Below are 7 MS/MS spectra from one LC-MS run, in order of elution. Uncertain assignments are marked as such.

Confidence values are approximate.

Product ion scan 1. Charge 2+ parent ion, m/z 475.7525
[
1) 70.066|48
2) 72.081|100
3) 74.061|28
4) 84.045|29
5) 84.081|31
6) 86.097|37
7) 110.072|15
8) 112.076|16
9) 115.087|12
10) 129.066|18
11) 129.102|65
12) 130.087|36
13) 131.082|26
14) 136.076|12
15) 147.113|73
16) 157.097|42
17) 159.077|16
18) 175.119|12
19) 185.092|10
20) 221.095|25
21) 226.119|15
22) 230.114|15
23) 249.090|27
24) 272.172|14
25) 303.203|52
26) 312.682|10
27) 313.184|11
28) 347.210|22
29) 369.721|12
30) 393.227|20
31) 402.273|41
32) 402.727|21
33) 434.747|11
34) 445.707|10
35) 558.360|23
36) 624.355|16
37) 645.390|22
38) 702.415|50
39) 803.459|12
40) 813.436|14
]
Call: M[+15.9949]TGSGVVGVK
Match probability: 0.99
Alternative assignments: -
Assigned peaks:
[
1) 70.066|48 unknown
2) 72.081|100 Imm-V
3) 74.061|28 Imm-T
4) 84.045|29 unknown
5) 84.081|31 Imm-K-17
6) 86.097|37 unknown
7) 110.072|15 unknown
8) 112.076|16 unknown
9) 115.087|12 unknown
10) 129.066|18 unknown
11) 129.102|65 y1-18
12) 130.087|36 y1-17
13) 131.082|26 internal TG-28
14) 136.076|12 unknown
15) 147.113|73 y1
16) 157.097|42 internal GV
17) 159.077|16 internal TG
18) 175.119|12 unknown
19) 185.092|10 b2-64
20) 221.095|25 a2
21) 226.119|15 unknown
22) 230.114|15 unknown
23) 249.090|27 b2
24) 272.172|14 unknown
25) 303.203|52 y3
26) 312.682|10 unknown
27) 313.184|11 unknown
28) 347.210|22 unknown
29) 369.721|12 unknown
30) 393.227|20 y9-18^2
31) 402.273|41 y4
32) 402.727|21 unknown
33) 434.747|11 unknown
34) 445.707|10 unknown
35) 558.360|23 y6
36) 624.355|16 unknown
37) 645.390|22 y7
38) 702.415|50 y8
39) 803.459|12 y9
40) 813.436|14 unknown
]

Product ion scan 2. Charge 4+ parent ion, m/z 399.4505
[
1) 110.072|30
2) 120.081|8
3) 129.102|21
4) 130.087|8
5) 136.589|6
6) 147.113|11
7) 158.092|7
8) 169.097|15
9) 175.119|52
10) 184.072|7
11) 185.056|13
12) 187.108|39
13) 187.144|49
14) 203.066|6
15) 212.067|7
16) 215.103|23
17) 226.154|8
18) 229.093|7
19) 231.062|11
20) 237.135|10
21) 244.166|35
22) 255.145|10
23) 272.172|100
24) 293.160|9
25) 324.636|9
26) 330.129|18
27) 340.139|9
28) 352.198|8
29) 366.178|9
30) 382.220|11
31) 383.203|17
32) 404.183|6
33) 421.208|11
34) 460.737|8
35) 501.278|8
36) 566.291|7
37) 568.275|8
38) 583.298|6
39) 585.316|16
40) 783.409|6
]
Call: VDDVEVHTAQTQPR
Match probability: 0.85
Alternative assignments: -
Assigned peaks:
[
1) 110.072|30 Imm-H
2) 120.081|8 unknown
3) 129.102|21 unknown
4) 130.087|8 unknown
5) 136.589|6 y2^2
6) 147.113|11 unknown
7) 158.092|7 y1-17
8) 169.097|15 unknown
9) 175.119|52 y1
10) 184.072|7 unknown
11) 185.056|13 unknown
12) 187.108|39 a2
13) 187.144|49 unknown
14) 203.066|6 internal DD-28
15) 212.067|7 unknown
16) 215.103|23 b2
17) 226.154|8 unknown
18) 229.093|7 unknown
19) 231.062|11 internal DD
20) 237.135|10 internal VH
21) 244.166|35 unknown
22) 255.145|10 y2-17
23) 272.172|100 y2
24) 293.160|9 unknown
25) 324.636|9 unknown
26) 330.129|18 b3
27) 340.139|9 unknown
28) 352.198|8 unknown
29) 366.178|9 internal EVH
30) 382.220|11 y3-18
31) 383.203|17 y3-17
32) 404.183|6 unknown
33) 421.208|11 unknown
34) 460.737|8 y8-18^2
35) 501.278|8 y4
36) 566.291|7 unknown
37) 568.275|8 unknown
38) 583.298|6 unknown
39) 585.316|16 unknown
40) 783.409|6 y7-18
]

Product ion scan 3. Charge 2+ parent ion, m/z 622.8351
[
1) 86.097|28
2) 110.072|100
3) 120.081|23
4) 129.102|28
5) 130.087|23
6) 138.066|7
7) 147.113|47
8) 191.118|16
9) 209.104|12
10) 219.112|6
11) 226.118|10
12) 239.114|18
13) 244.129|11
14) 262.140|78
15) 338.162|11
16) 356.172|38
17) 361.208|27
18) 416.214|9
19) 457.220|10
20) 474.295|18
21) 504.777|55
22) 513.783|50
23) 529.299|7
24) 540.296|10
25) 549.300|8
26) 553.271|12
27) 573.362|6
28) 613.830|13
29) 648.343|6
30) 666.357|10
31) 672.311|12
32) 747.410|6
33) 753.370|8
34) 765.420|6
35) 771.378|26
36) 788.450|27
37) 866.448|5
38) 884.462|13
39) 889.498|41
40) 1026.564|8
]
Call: FAHTSQVLVDK
Match probability: 0.99
Alternative assignments: -
Assigned peaks:
[
1) 86.097|28 Imm-L/I
2) 110.072|100 Imm-H
3) 120.081|23 Imm-F
4) 129.102|28 y1-18
5) 130.087|23 y1-17
6) 138.066|7 unknown
7) 147.113|47 y1
8) 191.118|16 a2
9) 209.104|12 internal AH
10) 219.112|6 b2
11) 226.118|10 unknown
12) 239.114|18 internal HT
13) 244.129|11 y2-18
14) 262.140|78 y2
15) 338.162|11 b3-18
16) 356.172|38 b3
17) 361.208|27 y3
18) 416.214|9 internal TSQV
19) 457.220|10 b4
20) 474.295|18 y4
21) 504.777|55 y9-18^2
22) 513.783|50 y9^2
23) 529.299|7 unknown
24) 540.296|10 y10-18^2
25) 549.300|8 y10^2
26) 553.271|12 unknown
27) 573.362|6 y5
28) 613.830|13 precursor-18^2
29) 648.343|6 unknown
30) 666.357|10 unknown
31) 672.311|12 b6
32) 747.410|6 unknown
33) 753.370|8 b7-18
34) 765.420|6 unknown
35) 771.378|26 b7
36) 788.450|27 y7
37) 866.448|5 b8-18
38) 884.462|13 b8
39) 889.498|41 y8
40) 1026.564|8 y9
]

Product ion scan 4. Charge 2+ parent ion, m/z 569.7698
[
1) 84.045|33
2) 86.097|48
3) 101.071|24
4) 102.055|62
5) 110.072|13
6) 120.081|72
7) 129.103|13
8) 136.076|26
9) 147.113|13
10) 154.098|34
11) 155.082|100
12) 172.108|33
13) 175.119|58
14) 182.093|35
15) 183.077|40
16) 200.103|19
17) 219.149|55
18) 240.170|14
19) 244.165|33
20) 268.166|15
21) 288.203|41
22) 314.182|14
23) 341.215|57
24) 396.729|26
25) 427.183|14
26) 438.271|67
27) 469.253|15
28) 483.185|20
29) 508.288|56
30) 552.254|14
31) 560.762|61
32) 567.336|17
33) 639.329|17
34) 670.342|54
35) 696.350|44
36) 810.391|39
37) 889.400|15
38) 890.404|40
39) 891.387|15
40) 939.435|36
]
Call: QAENGM[+57.0215]YIR
Match probability: 0.35
Alternative assignments: -
Assigned peaks:
[
1) 84.045|33 Imm-E-18
2) 86.097|48 Imm-L/I
3) 101.071|24 a1
4) 102.055|62 Imm-E
5) 110.072|13 unknown
6) 120.081|72 unknown
7) 129.103|13 unknown
8) 136.076|26 Imm-Y
9) 147.113|13 unknown
10) 154.098|34 unknown
11) 155.082|100 unknown
12) 172.108|33 a2
13) 175.119|58 y1
14) 182.093|35 b2-18
15) 183.077|40 b2-17
16) 200.103|19 b2
17) 219.149|55 unknown
18) 240.170|14 unknown
19) 244.165|33 unknown
20) 268.166|15 unknown
21) 288.203|41 y2
22) 314.182|14 unknown
23) 341.215|57 unknown
24) 396.729|26 unknown
25) 427.183|14 unknown
26) 438.271|67 unknown
27) 469.253|15 unknown
28) 483.185|20 b5-17
29) 508.288|56 unknown
30) 552.254|14 unknown
31) 560.762|61 precursor-18^2
32) 567.336|17 unknown
33) 639.329|17 y4
34) 670.342|54 unknown
35) 696.350|44 y5
36) 810.391|39 y6
37) 889.400|15 unknown
38) 890.404|40 unknown
39) 891.387|15 unknown
40) 939.435|36 y7
]

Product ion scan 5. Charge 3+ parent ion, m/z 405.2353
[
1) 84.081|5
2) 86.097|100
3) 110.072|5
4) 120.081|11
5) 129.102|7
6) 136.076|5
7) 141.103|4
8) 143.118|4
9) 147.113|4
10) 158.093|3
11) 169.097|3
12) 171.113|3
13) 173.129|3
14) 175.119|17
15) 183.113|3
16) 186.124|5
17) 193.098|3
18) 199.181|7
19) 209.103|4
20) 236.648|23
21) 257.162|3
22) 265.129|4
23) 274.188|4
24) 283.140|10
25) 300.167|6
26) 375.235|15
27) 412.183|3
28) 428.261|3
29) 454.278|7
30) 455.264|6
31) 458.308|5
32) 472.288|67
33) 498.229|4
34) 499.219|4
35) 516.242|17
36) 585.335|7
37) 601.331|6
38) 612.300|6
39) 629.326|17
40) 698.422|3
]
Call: [+57.0215]-NKSELLPTVR
Match probability: 0.50
Alternative assignments: NK[+57.0215]SELLPTVR, probability 0.25
Assigned peaks (best match):
[
1) 84.081|5 Imm-K-17
2) 86.097|100 Imm-L/I
3) 110.072|5 unknown
4) 120.081|11 unknown
5) 129.102|7 unknown
6) 136.076|5 unknown
7) 141.103|4 unknown
8) 143.118|4 unknown
9) 147.113|4 unknown
10) 158.093|3 y1-17
11) 169.097|3 unknown
12) 171.113|3 unknown
13) 173.129|3 unknown
14) 175.119|17 y1
15) 183.113|3 unknown
16) 186.124|5 unknown
17) 193.098|3 unknown
18) 199.181|7 unknown
19) 209.103|4 unknown
20) 236.648|23 y4^2
21) 257.162|3 y2-17
22) 265.129|4 unknown
23) 274.188|4 y2
24) 283.140|10 b2-17
25) 300.167|6 b2
26) 375.235|15 y3
27) 412.183|3 unknown
28) 428.261|3 unknown
29) 454.278|7 y4-18
30) 455.264|6 y4-17
31) 458.308|5 unknown
32) 472.288|67 y4
33) 498.229|4 b4-18
34) 499.219|4 b4-17
35) 516.242|17 b4
36) 585.335|7 unknown
37) 601.331|6 a5
38) 612.300|6 b5-17
39) 629.326|17 b5
40) 698.422|3 unknown
]

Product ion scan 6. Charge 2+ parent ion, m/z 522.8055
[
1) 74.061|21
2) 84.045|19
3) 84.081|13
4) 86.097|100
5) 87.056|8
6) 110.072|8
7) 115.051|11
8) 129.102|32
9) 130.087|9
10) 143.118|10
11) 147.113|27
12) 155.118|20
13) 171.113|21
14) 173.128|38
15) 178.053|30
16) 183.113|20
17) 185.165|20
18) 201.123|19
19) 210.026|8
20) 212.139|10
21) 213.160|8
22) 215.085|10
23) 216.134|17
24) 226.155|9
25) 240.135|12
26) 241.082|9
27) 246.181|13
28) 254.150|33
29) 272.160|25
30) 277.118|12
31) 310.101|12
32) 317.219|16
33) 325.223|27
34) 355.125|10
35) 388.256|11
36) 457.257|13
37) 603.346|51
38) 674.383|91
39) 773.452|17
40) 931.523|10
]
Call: LGTVAGSAAGLK
Match probability: 0.99
Alternative assignments: -
Assigned peaks:
[
1) 74.061|21 Imm-T
2) 84.045|19 unknown
3) 84.081|13 Imm-K-17
4) 86.097|100 Imm-L/I
5) 87.056|8 unknown
6) 110.072|8 unknown
7) 115.051|11 unknown
8) 129.102|32 y1-18
9) 130.087|9 y1-17
10) 143.118|10 a2
11) 147.113|27 y1
12) 155.118|20 unknown
13) 171.113|21 b2
14) 173.128|38 internal TV-28
15) 178.053|30 unknown
16) 183.113|20 internal TV-18
17) 185.165|20 unknown
18) 201.123|19 internal TV
19) 210.026|8 unknown
20) 212.139|10 unknown
21) 213.160|8 unknown
22) 215.085|10 unknown
23) 216.134|17 unknown
24) 226.155|9 unknown
25) 240.135|12 unknown
26) 241.082|9 unknown
27) 246.181|13 unknown
28) 254.150|33 b3-18
29) 272.160|25 b3
30) 277.118|12 unknown
31) 310.101|12 unknown
32) 317.219|16 y3
33) 325.223|27 unknown
34) 355.125|10 unknown
35) 388.256|11 y4
36) 457.257|13 y11-18^2
37) 603.346|51 y7
38) 674.383|91 y8
39) 773.452|17 y9
40) 931.523|10 y11
]

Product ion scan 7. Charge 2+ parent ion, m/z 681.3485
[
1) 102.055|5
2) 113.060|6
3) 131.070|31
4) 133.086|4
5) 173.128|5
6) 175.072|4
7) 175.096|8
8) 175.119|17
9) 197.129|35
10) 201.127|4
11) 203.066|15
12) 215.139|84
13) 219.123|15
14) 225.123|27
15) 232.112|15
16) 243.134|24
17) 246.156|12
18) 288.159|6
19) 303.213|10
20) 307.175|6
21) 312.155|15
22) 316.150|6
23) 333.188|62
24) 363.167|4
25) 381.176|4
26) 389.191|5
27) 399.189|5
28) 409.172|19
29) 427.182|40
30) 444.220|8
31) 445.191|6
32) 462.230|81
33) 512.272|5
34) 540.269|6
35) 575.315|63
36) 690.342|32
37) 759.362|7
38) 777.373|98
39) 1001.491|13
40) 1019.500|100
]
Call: WRELSDLESAR
Match probability: 0.90
Alternative assignments: -
Assigned peaks:
[
1) 102.055|5 Imm-E
2) 113.060|6 unknown
3) 131.070|31 unknown
4) 133.086|4 unknown
5) 173.128|5 unknown
6) 175.072|4 internal SD-28
7) 175.096|8 unknown
8) 175.119|17 y1
9) 197.129|35 unknown
10) 201.127|4 unknown
11) 203.066|15 internal SD
12) 215.139|84 internal EL-28
13) 219.123|15 unknown
14) 225.123|27 internal EL-18
15) 232.112|15 unknown
16) 243.134|24 internal EL
17) 246.156|12 y2
18) 288.159|6 y5^2
19) 303.213|10 unknown
20) 307.175|6 unknown
21) 312.155|15 unknown
22) 316.150|6 internal LSD
23) 333.188|62 y3
24) 363.167|4 unknown
25) 381.176|4 unknown
26) 389.191|5 y7^2
27) 399.189|5 unknown
28) 409.172|19 unknown
29) 427.182|40 unknown
30) 444.220|8 y4-18
31) 445.191|6 internal ELSD
32) 462.230|81 y4
33) 512.272|5 unknown
34) 540.269|6 unknown
35) 575.315|63 y5
36) 690.342|32 y6
37) 759.362|7 y7-18
38) 777.373|98 y7
39) 1001.491|13 y9-18
40) 1019.500|100 y9
]

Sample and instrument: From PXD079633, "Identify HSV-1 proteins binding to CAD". This sample is of Homo sapiens origin. The study asks which herpes simplex virus 1 proteins bind the host enzyme CAD, which HSV-1 activates to drive pyrimidine synthesis and RelA deamidation. HEK293T cells expressing Flag-tagged CAD were infected with HSV-1, and CAD complexes were pulled down with anti-Flag beads (IgG beads as control) for LC-MS/MS identification of interacting proteins. Recorded for this sample: strain: HEK293T; material: cell lysate; genotype: overexpression of Flag-tagged CAD; treatment: HSV-1 infection. Enzyme: trypsin. MS instrument: Q Exactive | fragmentation: HCD.